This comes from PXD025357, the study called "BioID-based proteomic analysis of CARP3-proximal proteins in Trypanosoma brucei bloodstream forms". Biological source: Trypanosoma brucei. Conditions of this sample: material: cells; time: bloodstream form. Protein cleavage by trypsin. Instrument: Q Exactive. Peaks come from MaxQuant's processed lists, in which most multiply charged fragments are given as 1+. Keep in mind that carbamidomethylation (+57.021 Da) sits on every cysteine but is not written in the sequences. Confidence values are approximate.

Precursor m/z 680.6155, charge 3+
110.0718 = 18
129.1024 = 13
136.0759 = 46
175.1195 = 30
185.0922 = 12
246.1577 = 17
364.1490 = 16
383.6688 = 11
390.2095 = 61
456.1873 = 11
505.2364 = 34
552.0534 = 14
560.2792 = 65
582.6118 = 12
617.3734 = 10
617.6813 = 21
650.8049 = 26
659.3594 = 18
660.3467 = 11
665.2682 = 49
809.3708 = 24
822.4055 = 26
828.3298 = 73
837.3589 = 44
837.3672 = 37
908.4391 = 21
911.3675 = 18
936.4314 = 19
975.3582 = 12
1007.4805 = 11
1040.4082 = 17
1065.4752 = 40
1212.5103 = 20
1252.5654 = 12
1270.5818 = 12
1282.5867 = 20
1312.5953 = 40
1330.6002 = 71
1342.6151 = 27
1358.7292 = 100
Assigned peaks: 175.1195 = y1 +R; 246.1577 = y2 +A; 390.2095 = y4 +GS; 505.2364 = y5 +D; 665.2682 = y6 +C; 828.3298 = y7 +Y; 975.3582 = y8 +M(+15.99); 185.0922 = b2 +PS; 383.6688 = b7(2+); 837.3672 = b8 +A; 936.4314 = b9 +V; 1065.4752 = b10 +E; 1212.5103 = b11 +M(+15.99); 911.3675 = y8-CH4SO; 1040.4082 = y9-CH4SO; 809.3708 = a8; 908.4391 = a9; 110.0718 = Imm-H; 136.0759 = Imm-Y
Potential peptides:
  PSINHCGAVEM(+15.99)YCDGSAR - very strong
Mods: oxidation on M11; Elemental formula: C81H126N26O30S3; Monoisotopic mass: 2038.8295 Da; Error: -2.4 ppm; Share of listed intensity explained: 49%; Bond coverage: 11 of 17; Taxon: Trypanosoma brucei; Neutral mass: 2038.825 Da; Stretches of unproven order: P1-S2, I3-G7, G15-S16